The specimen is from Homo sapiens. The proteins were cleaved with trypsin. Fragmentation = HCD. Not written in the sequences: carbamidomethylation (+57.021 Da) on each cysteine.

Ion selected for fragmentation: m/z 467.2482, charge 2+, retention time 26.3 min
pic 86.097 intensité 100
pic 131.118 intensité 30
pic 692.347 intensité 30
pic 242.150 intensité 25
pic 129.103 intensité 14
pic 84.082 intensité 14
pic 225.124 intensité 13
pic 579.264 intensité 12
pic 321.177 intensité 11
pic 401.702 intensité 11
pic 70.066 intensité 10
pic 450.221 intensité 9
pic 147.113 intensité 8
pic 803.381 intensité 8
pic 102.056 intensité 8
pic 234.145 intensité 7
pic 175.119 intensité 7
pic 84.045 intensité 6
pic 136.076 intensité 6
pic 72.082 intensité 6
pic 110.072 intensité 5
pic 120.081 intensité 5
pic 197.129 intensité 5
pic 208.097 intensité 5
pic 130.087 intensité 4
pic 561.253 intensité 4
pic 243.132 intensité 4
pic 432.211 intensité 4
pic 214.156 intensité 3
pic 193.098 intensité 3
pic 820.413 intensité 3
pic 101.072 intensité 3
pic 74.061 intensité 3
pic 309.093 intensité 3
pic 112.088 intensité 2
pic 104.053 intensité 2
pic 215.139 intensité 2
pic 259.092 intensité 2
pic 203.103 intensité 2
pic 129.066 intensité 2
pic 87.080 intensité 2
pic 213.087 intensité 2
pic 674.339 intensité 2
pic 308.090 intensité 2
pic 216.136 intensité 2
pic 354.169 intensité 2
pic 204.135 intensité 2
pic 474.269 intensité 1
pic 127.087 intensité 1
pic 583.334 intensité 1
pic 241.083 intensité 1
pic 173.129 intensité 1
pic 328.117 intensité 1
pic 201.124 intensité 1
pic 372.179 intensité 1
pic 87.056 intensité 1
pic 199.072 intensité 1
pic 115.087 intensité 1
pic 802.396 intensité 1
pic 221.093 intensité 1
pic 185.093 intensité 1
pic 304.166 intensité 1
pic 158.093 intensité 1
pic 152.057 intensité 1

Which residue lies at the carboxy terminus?
K, that is, lysine.

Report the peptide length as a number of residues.
Residue count: 8.

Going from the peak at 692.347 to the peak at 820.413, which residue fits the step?
With a residue mass of 128.059, glutamine (Q) matches the gap of 128.066.

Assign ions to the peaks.
84.05 = imm E-H2O | 84.08 = imm K-NH3 | 86.10 = imm L/I | 101.07 = imm Q | 102.06 = imm E | 129.10 = y1-H2O | 130.09 = y1-NH3 | 147.11 = y1 | 214.16 = a2 | 215.14 = internal IE-CO | 216.14 = y2-H2O | 225.12 = b2-NH3 | 234.15 = y2 | 241.08 = internal EE-H2O | 242.15 = b2 | 243.13 = internal IE | 259.09 = internal EE | 321.18 = y3 | 354.17 = internal IEE-H2O | 372.18 = internal IEE | 401.70 = y7-H2O++ | 432.21 = y4-H2O | 450.22 = y4 | 561.25 = y5-H2O | 579.26 = y5 | 674.34 = y6-H2O | 692.35 = y6 | 802.40 = y7-H2O | 803.38 = y7-NH3 | 820.41 = y7

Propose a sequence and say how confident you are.
LQIEESSK
Estimated confidence: very strong
Not ruled out: none in contention